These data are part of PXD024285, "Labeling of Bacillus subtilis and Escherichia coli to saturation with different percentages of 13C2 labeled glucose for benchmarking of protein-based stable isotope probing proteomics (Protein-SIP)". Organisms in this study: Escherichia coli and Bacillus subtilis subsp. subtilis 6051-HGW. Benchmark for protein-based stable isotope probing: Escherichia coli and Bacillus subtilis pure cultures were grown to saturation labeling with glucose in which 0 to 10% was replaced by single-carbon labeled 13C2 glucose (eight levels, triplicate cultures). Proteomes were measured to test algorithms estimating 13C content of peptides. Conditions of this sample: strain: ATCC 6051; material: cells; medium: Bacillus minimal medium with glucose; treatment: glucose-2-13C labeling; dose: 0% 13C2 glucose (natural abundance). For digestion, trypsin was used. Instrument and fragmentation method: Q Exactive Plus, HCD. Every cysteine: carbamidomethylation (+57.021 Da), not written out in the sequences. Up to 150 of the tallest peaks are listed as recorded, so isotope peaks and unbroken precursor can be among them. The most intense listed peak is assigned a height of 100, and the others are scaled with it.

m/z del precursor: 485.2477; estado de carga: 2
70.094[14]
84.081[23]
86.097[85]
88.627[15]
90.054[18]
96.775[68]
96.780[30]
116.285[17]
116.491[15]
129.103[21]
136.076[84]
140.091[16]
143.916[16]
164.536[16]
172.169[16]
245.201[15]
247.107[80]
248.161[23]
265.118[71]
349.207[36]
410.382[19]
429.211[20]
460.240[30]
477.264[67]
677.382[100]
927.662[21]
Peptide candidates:
1) EYSIQTTK 0.99
Modified residues: none | Formula: C42H68N10O16 | Theoretical neutral mass: 968.4815 Da | Backbone bonds with an ion: 4 of 7 | Protein: Glutamate synthase [NADPH] small chain (gltB, O34399) | Position in protein: 364-371 | Species: Bacillus subtilis | Measured neutral mass: 968.481 Da | Order not fixed by the main ion series: E1-Y2, S3-I4, T7-K8
Peak assignments: y6 (677.382) | imm(L/I) (86.097) | imm(Y) (136.076) | a2 (265.118) | y4 (477.264) | y3 (349.207) | y4-NH3 (460.240) | imm(K-NH3) (84.081) | y2 (248.161) | y1-H2O (129.103)